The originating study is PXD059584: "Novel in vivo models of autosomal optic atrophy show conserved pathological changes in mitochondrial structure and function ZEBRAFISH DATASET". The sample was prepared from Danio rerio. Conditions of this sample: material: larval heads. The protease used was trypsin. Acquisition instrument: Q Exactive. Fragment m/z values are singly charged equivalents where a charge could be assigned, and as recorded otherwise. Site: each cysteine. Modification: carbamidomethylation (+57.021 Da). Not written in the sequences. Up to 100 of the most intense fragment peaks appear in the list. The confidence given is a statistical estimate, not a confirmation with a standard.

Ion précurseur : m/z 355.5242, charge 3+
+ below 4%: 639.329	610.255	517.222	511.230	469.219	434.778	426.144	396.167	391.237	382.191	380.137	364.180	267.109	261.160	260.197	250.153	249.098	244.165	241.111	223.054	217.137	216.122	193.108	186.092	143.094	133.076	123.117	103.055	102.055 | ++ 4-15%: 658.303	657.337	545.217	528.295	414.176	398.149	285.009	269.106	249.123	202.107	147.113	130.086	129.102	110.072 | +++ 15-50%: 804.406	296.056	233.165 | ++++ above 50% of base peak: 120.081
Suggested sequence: FIFEHMIK
Probability correct: 99%
Monoisotopic mass: 1063.5525 Da; Intensity explained: 74%; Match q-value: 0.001; Species: Danio rerio; Measured neutral mass: 1063.551 Da
Peak assignments: 102.055 = immonium E, 110.072 = immonium H, 120.081 = immonium F, 129.102 = y1-18, 130.086 = y1-17, 147.113 = y1, 233.165 = a2, 241.111 = int HM-28, 249.098 = int EH-18, 260.197 = y2, 261.160 = b2, 267.109 = int EH, 269.106 = int HM, 380.137 = int EHM-18, 382.191 = int HMI, 391.237 = y3, 396.167 = int FEH-18, 398.149 = int EHM, 414.176 = int FEH, 511.230 = int EHMI, 528.295 = y4, 545.217 = int FEHM, 639.329 = y5-18, 657.337 = y5, 804.406 = y6